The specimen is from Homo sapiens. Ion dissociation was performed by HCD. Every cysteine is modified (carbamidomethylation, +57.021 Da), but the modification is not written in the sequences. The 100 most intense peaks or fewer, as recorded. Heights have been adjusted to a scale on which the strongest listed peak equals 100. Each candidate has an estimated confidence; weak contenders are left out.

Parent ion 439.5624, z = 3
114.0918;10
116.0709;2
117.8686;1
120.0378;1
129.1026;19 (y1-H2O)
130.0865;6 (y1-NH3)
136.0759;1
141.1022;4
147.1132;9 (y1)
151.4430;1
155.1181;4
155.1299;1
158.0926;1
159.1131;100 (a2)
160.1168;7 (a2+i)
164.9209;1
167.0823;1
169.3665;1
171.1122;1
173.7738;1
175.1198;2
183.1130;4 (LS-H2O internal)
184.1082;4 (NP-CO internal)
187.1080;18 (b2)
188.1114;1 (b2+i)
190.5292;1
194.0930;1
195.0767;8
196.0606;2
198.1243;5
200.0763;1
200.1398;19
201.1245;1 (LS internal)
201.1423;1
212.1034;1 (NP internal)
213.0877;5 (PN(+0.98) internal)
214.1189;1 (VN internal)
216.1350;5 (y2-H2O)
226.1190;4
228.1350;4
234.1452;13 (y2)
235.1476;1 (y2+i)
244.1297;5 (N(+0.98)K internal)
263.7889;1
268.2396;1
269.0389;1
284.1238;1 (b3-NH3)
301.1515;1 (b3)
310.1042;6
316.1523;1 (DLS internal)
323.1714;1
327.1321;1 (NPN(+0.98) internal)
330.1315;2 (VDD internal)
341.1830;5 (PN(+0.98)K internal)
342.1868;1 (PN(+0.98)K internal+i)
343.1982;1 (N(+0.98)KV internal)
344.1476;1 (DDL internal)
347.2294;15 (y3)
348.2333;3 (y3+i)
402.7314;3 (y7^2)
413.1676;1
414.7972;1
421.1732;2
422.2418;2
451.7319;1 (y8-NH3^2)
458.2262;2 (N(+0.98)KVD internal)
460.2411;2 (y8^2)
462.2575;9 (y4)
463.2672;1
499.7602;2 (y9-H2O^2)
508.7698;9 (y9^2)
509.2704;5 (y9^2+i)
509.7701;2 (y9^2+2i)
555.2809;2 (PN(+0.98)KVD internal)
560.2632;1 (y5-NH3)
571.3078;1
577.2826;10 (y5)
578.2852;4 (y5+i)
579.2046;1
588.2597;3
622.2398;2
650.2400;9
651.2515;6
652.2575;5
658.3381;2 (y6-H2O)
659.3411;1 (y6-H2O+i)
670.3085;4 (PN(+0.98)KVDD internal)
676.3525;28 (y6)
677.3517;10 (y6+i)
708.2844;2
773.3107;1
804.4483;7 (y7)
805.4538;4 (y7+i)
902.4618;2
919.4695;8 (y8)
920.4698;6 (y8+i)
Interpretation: SVNPN(+0.98)KVDDLSK, high, 99%
Mods: deamidation on N5; Theoretical neutral mass: 1315.6620 Da; Explained intensity: 74%; Cleavages seen: 10 of 11; Source protein: Gastrokine-1 (GKN1, Q9NS71); Species: Homo sapiens; Observed mass: 1315.665 Da; Order not shown by the fragments: S1-V2